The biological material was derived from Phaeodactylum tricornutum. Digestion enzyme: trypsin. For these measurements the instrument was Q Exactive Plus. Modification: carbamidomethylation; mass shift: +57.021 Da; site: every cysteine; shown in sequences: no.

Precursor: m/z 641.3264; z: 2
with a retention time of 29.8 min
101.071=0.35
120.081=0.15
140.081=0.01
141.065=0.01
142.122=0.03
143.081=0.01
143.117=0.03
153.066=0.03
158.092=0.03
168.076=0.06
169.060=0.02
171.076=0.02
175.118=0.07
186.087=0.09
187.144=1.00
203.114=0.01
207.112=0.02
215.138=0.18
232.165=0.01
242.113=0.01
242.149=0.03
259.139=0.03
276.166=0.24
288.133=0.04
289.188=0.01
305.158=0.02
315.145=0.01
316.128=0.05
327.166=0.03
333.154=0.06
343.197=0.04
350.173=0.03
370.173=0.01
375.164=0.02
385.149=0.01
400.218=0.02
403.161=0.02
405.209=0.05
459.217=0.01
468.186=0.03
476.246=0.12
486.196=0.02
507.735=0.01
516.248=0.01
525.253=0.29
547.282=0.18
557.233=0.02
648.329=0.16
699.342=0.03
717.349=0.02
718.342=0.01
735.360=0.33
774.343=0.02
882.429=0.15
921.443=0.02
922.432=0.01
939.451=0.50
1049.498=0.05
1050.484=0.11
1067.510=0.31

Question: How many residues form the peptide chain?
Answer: It contains 12 residues.

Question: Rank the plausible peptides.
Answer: TIQGFSTAAETR - 99%

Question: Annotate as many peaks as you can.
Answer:
* 175.118 = y1
* 276.166 = y2
* 405.209 = y3
* 476.246 = y4
* 648.329 = y6
* 882.429 = y8
* 939.451 = y9
* 1067.510 = y10
* 215.138 = b2
* 343.197 = b3
* 400.218 = b4
* 547.282 = b5
* 735.360 = b7
* 158.092 = y1-NH3
* 259.139 = y2-NH3
* 459.217 = y4-NH3
* 921.443 = y9-H2O
* 922.432 = y9-NH3
* 1049.498 = y10-H2O
* 1050.484 = y10-NH3
* 525.253 = y10-H2O^2+
* 717.349 = b7-H2O
* 718.342 = b7-NH3
* 187.144 = a2
* 143.081 = internal AA
* 186.087 = internal QG
* 242.149 = internal IQ
* 333.154 = internal QGF
* 101.071 = immonium Q
* 120.081 = immonium F

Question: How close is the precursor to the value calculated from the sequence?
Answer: +1.7 ppm, based on a calculated m/z of 641.3253.